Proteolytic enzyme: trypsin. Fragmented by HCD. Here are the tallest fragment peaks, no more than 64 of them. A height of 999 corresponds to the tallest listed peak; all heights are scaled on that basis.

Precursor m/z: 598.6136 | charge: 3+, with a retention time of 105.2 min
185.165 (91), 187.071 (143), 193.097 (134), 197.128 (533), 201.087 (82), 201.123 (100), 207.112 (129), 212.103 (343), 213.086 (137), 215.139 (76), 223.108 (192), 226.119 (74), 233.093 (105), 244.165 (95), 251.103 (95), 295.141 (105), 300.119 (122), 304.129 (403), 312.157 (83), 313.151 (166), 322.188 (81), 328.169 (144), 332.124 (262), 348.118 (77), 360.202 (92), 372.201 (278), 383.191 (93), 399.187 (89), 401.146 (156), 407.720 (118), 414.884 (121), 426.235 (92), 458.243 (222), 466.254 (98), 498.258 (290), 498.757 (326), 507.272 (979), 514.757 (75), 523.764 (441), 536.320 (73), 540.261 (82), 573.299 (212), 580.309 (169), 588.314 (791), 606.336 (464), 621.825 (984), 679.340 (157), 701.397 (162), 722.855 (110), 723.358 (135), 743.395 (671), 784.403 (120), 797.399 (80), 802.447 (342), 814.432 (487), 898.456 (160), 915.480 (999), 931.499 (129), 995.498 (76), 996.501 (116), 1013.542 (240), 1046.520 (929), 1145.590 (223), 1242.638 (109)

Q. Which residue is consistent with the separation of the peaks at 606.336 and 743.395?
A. A gap of 137.059 fits histidine (H), residue mass 137.059.

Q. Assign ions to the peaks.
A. b2 187.071 | PV internal 197.128 | DP internal 213.086 | YS-CO internal 223.108 | YS-H2O internal 233.093 | YS internal 251.103 | SDP internal 300.119 | DPV internal 312.157 | PVM internal 328.169 | b3-H2O 332.124 | y3 360.202 | y6^2 372.201 | SDPV internal 399.187 | y7^2 407.720 | y8^2 458.243 | y4 507.272 | y9-H2O^2 514.757 | y9^2 523.764 | y10^2 573.299 | y5 606.336 | y11^2 621.825 | y12^2 679.340 | y13^2 722.855 | y13^2 iso1 723.358 | y6 743.395 | y7-NH3 797.399 | y7 814.432 | y8-NH3 898.456 | y8 915.480 | y9 1046.520 | y10 1145.590 | y11 1242.638

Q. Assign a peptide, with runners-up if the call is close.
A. {"EGYSDPVMTAHVFNAR": 0.99}
Likely co-fragmented peptide: LAPNTLPSWAK (2+), giving y5 588.314 | y6 701.397 | y7 802.447 | y9 1013.542